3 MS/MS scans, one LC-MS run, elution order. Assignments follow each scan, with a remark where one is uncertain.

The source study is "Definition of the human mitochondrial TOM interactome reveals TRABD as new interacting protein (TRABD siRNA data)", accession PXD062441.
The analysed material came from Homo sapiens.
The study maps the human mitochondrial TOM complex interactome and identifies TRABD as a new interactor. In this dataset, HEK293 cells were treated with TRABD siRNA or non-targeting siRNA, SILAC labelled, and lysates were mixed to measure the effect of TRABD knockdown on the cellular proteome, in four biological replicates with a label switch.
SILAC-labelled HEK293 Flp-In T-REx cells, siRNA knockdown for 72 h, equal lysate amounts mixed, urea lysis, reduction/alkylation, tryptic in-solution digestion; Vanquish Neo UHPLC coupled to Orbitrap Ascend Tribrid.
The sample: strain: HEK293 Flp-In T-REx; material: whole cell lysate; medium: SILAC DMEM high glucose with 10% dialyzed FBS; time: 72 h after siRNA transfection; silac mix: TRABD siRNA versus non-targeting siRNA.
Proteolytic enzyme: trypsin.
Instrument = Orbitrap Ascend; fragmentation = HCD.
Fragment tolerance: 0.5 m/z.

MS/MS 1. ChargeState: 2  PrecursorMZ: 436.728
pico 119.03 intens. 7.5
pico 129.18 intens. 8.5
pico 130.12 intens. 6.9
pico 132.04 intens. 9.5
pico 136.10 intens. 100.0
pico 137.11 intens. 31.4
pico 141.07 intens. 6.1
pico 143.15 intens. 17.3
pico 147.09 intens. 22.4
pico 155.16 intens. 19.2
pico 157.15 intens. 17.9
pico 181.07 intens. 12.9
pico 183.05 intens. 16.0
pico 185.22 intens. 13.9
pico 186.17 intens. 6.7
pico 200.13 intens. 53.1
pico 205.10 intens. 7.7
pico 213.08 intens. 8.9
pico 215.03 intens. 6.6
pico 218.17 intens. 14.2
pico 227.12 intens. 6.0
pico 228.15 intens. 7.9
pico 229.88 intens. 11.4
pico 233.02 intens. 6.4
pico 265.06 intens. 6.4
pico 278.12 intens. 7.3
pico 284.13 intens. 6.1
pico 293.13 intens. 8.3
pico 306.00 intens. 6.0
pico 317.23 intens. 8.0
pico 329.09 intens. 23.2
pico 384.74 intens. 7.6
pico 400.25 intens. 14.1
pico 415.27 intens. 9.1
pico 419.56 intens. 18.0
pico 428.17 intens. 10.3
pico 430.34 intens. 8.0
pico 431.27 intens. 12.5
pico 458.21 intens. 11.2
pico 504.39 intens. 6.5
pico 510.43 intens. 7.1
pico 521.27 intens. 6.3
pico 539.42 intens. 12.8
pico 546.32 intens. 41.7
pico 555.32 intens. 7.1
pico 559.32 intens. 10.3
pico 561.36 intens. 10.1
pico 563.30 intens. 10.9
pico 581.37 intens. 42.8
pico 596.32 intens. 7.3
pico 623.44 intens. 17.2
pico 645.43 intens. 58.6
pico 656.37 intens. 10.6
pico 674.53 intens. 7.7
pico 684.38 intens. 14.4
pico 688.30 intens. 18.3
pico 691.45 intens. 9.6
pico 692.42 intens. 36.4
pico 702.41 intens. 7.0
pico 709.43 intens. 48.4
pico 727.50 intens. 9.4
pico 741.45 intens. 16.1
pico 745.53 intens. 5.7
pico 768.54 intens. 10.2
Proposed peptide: YQR(+10.01)PEGL
Estimated probability: 99%
Theoretical neutral mass: 871.4427 Da
Matched intensity: 17%
Protein's organism: Homo sapiens
Peak labels:
pico 119.03 intens. 7.5 = ?
pico 129.18 intens. 8.5 = ?
pico 130.12 intens. 6.9 = ?
pico 132.04 intens. 9.5 = y1
pico 136.10 intens. 100.0 = ?
pico 137.11 intens. 31.4 = ?
pico 141.07 intens. 6.1 = ?
pico 143.15 intens. 17.3 = ?
pico 147.09 intens. 22.4 = ?
pico 155.16 intens. 19.2 = ?
pico 157.15 intens. 17.9 = ?
pico 181.07 intens. 12.9 = ?
pico 183.05 intens. 16.0 = ?
pico 185.22 intens. 13.9 = ?
pico 186.17 intens. 6.7 = ?
pico 200.13 intens. 53.1 = ?
pico 205.10 intens. 7.7 = ?
pico 213.08 intens. 8.9 = ?
pico 215.03 intens. 6.6 = ?
pico 218.17 intens. 14.2 = ?
pico 227.12 intens. 6.0 = ?
pico 228.15 intens. 7.9 = ?
pico 229.88 intens. 11.4 = ?
pico 233.02 intens. 6.4 = ?
pico 265.06 intens. 6.4 = ?
pico 278.12 intens. 7.3 = ?
pico 284.13 intens. 6.1 = ?
pico 293.13 intens. 8.3 = ?
pico 306.00 intens. 6.0 = ?
pico 317.23 intens. 8.0 = ?
pico 329.09 intens. 23.2 = ?
pico 384.74 intens. 7.6 = ?
pico 400.25 intens. 14.1 = ?
pico 415.27 intens. 9.1 = y4
pico 419.56 intens. 18.0 = ?
pico 428.17 intens. 10.3 = ?
pico 430.34 intens. 8.0 = a3
pico 431.27 intens. 12.5 = ?
pico 458.21 intens. 11.2 = b3
pico 504.39 intens. 6.5 = ?
pico 510.43 intens. 7.1 = ?
pico 521.27 intens. 6.3 = ?
pico 539.42 intens. 12.8 = ?
pico 546.32 intens. 41.7 = ?
pico 555.32 intens. 7.1 = b4
pico 559.32 intens. 10.3 = ?
pico 561.36 intens. 10.1 = ?
pico 563.30 intens. 10.9 = ?
pico 581.37 intens. 42.8 = y5
pico 596.32 intens. 7.3 = ?
pico 623.44 intens. 17.2 = ?
pico 645.43 intens. 58.6 = ?
pico 656.37 intens. 10.6 = ?
pico 674.53 intens. 7.7 = ?
pico 684.38 intens. 14.4 = b5
pico 688.30 intens. 18.3 = ?
pico 691.45 intens. 9.6 = y6-H2O
pico 692.42 intens. 36.4 = ?
pico 702.41 intens. 7.0 = ?
pico 709.43 intens. 48.4 = y6
pico 727.50 intens. 9.4 = ?
pico 741.45 intens. 16.1 = b6
pico 745.53 intens. 5.7 = ?
pico 768.54 intens. 10.2 = ?

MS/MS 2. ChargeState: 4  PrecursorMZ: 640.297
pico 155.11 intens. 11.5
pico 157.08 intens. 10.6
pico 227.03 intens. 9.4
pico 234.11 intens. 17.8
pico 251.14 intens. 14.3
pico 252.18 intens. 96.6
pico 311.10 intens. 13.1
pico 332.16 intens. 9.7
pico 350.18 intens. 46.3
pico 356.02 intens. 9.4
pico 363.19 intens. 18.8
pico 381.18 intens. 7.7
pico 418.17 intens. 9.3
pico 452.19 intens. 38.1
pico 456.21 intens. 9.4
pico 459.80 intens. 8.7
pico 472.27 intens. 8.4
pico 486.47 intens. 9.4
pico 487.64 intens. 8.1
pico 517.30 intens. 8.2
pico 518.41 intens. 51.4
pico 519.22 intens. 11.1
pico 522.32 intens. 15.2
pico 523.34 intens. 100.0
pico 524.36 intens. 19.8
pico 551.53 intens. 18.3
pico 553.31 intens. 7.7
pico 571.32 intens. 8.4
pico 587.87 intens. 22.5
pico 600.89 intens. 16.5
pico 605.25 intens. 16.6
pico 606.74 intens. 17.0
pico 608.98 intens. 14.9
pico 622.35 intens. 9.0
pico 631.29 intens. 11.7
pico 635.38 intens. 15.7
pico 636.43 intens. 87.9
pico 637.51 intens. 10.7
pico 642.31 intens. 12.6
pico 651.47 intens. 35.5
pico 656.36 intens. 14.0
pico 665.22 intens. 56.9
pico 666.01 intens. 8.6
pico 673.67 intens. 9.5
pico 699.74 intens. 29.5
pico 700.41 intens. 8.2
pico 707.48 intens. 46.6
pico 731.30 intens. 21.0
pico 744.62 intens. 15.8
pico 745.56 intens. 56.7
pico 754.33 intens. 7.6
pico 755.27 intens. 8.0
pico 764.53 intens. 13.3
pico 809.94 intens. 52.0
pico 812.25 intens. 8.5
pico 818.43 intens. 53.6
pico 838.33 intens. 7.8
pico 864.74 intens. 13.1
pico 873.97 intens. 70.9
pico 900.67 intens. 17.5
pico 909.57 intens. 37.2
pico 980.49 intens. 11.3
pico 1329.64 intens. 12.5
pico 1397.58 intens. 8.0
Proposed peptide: not identified

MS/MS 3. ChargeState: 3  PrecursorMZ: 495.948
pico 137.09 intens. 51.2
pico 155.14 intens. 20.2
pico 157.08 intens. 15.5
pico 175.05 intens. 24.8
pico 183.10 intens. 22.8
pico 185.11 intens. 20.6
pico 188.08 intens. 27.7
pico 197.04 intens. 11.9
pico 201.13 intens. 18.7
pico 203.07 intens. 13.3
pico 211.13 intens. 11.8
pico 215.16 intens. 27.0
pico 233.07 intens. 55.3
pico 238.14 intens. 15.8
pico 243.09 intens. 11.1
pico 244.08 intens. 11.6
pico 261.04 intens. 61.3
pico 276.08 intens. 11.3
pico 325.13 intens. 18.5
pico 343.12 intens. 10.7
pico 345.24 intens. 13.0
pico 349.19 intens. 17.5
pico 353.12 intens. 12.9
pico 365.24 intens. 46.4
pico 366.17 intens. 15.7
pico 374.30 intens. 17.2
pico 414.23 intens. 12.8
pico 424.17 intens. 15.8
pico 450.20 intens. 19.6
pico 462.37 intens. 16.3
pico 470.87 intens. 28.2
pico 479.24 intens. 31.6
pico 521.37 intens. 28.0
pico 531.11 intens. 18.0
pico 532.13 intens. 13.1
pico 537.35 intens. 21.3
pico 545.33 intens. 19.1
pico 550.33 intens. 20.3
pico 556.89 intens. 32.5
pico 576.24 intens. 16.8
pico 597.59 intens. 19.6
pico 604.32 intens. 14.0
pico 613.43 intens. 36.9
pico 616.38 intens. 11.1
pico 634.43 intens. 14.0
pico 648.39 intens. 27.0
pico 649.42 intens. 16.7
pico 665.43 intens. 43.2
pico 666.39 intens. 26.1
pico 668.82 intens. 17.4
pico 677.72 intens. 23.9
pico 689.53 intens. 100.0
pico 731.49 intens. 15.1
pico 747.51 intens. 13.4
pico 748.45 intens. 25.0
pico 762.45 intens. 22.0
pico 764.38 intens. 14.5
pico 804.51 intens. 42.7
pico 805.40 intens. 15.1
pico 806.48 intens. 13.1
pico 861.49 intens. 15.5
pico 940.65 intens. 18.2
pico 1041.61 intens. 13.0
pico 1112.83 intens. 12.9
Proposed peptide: MEIATK(+8.01)DPLNPIK(+8.01)
Estimated probability: 99%
Theoretical neutral mass: 1484.8243 Da
Matched intensity: 46%
Protein's organism: Homo sapiens
Peak labels:
pico 137.09 intens. 51.2 = y1-H2O
pico 155.14 intens. 20.2 = y1
pico 157.08 intens. 15.5 = ?
pico 175.05 intens. 24.8 = ?
pico 183.10 intens. 22.8 = y3++
pico 185.11 intens. 20.6 = ?
pico 188.08 intens. 27.7 = ?
pico 197.04 intens. 11.9 = ?
pico 201.13 intens. 18.7 = ?
pico 203.07 intens. 13.3 = ?
pico 211.13 intens. 11.8 = ?
pico 215.16 intens. 27.0 = ?
pico 233.07 intens. 55.3 = a2
pico 238.14 intens. 15.8 = ?
pico 243.09 intens. 11.1 = b2-H2O
pico 244.08 intens. 11.6 = ?
pico 261.04 intens. 61.3 = b2
pico 276.08 intens. 11.3 = ?
pico 325.13 intens. 18.5 = ?
pico 343.12 intens. 10.7 = ?
pico 345.24 intens. 13.0 = y6++
pico 349.19 intens. 17.5 = ?
pico 353.12 intens. 12.9 = ?
pico 365.24 intens. 46.4 = y3
pico 366.17 intens. 15.7 = y3 iso1
pico 374.30 intens. 17.2 = b3
pico 414.23 intens. 12.8 = ?
pico 424.17 intens. 15.8 = ?
pico 450.20 intens. 19.6 = ?
pico 462.37 intens. 16.3 = ?
pico 470.87 intens. 28.2 = y8++
pico 479.24 intens. 31.6 = y4
pico 521.37 intens. 28.0 = y9++
pico 531.11 intens. 18.0 = ?
pico 532.13 intens. 13.1 = ?
pico 537.35 intens. 21.3 = ?
pico 545.33 intens. 19.1 = ?
pico 550.33 intens. 20.3 = ?
pico 556.89 intens. 32.5 = y10++
pico 576.24 intens. 16.8 = ?
pico 597.59 intens. 19.6 = ?
pico 604.32 intens. 14.0 = ?
pico 613.43 intens. 36.9 = y11++
pico 616.38 intens. 11.1 = ?
pico 634.43 intens. 14.0 = ?
pico 648.39 intens. 27.0 = ?
pico 649.42 intens. 16.7 = ?
pico 665.43 intens. 43.2 = ?
pico 666.39 intens. 26.1 = ?
pico 668.82 intens. 17.4 = ?
pico 677.72 intens. 23.9 = ?
pico 689.53 intens. 100.0 = y6
pico 731.49 intens. 15.1 = ?
pico 747.51 intens. 13.4 = ?
pico 748.45 intens. 25.0 = ?
pico 762.45 intens. 22.0 = ?
pico 764.38 intens. 14.5 = ?
pico 804.51 intens. 42.7 = y7
pico 805.40 intens. 15.1 = y7 iso1
pico 806.48 intens. 13.1 = ?
pico 861.49 intens. 15.5 = ?
pico 940.65 intens. 18.2 = y8
pico 1041.61 intens. 13.0 = y9
pico 1112.83 intens. 12.9 = ?